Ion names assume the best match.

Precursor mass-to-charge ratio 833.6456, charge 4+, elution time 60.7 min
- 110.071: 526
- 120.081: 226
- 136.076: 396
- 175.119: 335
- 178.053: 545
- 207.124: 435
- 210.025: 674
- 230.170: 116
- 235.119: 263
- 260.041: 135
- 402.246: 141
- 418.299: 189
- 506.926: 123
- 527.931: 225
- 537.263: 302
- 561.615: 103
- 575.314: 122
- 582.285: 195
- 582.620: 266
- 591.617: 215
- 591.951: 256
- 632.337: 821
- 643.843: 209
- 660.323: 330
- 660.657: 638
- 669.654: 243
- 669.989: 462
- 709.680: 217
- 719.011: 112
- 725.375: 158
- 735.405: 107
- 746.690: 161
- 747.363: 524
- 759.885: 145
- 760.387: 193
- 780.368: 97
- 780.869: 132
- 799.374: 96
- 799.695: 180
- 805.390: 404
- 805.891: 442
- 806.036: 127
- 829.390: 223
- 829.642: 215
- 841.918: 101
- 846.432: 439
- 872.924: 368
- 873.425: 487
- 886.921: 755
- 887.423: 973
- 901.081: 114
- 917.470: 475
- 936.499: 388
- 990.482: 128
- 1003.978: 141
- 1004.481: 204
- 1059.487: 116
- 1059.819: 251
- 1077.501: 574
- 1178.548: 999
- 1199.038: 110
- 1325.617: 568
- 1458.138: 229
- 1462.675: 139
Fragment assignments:
ion	m/z
y10	1178.548
b13^2 isotope	887.423
y5	632.337
b13^2	886.921
y9	1077.501
y11	1325.617
Imm-H	110.071
y6	747.363
y8	917.470
b15^3 isotope	669.989
b12^2 isotope	805.891
y7	846.432
PH-CO internal	207.124
b12^2	805.390
Imm-Y	136.076
b7	936.499
y1	175.119
b12^3	537.263
PH internal	235.119
b13^3 isotope	591.951
b15^3	669.654
Imm-F	120.081
b19^3	829.390
b13^3	591.617
b10^2	643.843
b15^2 isotope	1004.481
b1	418.299
b11^2	725.375
b15^2	1003.978
y3	402.246
y12	1462.675
y13^2 isotope	780.869
b9^2	575.314
y9-H2O	1059.487
b18-H2O^2	1199.038
y13^2	780.368
Sequence: [TMTpro]-ISTASGDGRHYC[Carbamidomethyl]YPHFTC[Carbamidomethyl]AVDTENIR, 99%
PTMs: a TMTpro tag on the N-terminus, carbamidomethylation on C12 and carbamidomethylation on C18; Elemental formula: C136[13C]7H216N40[15N]2O46S2; Calculated mass: 3330.5471 Da; Share of listed intensity explained: 66%; Protein's organism: Mus musculus; Precursor neutral mass: 3330.553 Da; Order not shown by the fragments: S2-D7, G8-R9, T22-E23, N24-I25

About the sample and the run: The study covers Acyrthosiphon pisum and Mus musculus. The sample: material: tissue membrane protein fraction (pooled TMT mix of six tissues); tmt channels: kidney, heart, brain, liver, brown adipose tissue, white adipose tissue (2 replicates each), tissue mixture; extract: SDC-ACE enriched de-palmitoylated peptides; method: TMTpro labelling, high pH RP fractionation, Orbitrap Exploris 480, HCD; fraction: high pH fraction 04. Proteolytic enzyme: trypsin. Fragmentation: HCD.